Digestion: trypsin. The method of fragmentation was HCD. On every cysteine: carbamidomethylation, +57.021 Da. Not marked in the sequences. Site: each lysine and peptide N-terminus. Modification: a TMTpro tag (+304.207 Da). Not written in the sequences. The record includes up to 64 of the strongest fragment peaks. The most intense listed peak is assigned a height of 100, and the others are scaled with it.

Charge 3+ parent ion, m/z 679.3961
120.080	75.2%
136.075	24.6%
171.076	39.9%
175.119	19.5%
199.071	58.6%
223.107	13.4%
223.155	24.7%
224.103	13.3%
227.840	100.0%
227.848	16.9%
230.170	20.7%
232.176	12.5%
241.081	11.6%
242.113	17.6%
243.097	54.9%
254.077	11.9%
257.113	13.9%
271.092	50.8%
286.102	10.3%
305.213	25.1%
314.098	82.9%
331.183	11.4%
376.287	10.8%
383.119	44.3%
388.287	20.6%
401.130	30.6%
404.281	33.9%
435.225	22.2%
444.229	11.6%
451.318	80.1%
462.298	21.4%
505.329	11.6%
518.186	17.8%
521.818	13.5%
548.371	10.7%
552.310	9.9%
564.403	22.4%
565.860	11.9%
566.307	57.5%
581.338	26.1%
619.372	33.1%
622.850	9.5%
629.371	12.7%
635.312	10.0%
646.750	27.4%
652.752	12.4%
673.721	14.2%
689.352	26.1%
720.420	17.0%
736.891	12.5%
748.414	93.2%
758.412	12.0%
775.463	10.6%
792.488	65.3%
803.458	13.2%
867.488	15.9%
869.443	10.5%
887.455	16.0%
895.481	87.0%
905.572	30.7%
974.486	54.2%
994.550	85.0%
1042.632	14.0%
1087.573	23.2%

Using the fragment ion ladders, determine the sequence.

Neutral mass 2035.166 Da (precursor m/z 679.3961, 3+).

y ladder, read from the C-terminal end, beginning with water plus a proton (19.018):
y1 451.318: +432.300 = K(+304.21)
y2 564.403: +113.085 = L/I
y4 792.488: +228.085 = maybe M + P, or N + N; order not shown
y5 905.572: +113.084 = L/I
y6 1042.632: +137.060 = H
Last y -> MH+ (whole peptide): 993.54 = a gap, left open

b ladder from the N-terminus, baseline proton = 1.007:
b1 404.281: +403.274 = V with the terminal +304.21
b2 505.329: +101.048 = T
b3 619.372: +114.043 = N
b4 748.414: +129.042 = E
b5 895.481: +147.067 = F
b6 994.550: +99.069 = V

The steps fix VTNEFVHL{228.085}LK, where a mass stands for residues that they leave open. Mass does not tell L from I, so L stands for either.

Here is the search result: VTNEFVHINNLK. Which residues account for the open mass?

228.085 = NN (calculated 228.086)
Calculated mass 2035.171 Da; observed 2035.166 Da.

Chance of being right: 99%
Ion assignments:
* 451.32 = y1
* 564.40 = y2
* 792.49 = y4
* 905.57 = y5
* 1042.63 = y6
* 521.82 = y6^2
* 404.28 = b1
* 505.33 = b2
* 619.37 = b3
* 748.41 = b4
* 895.48 = b5
* 994.55 = b6
* 566.31 = b7^2
* 622.85 = b8^2
* 736.89 = b10^2
* 775.46 = y4-NH3
* 376.29 = a1
* 720.42 = a4
* 867.49 = a5
* 673.72 = precursor-NH3^3
* 120.08 = immonium F
* 305.21 = cleaved tag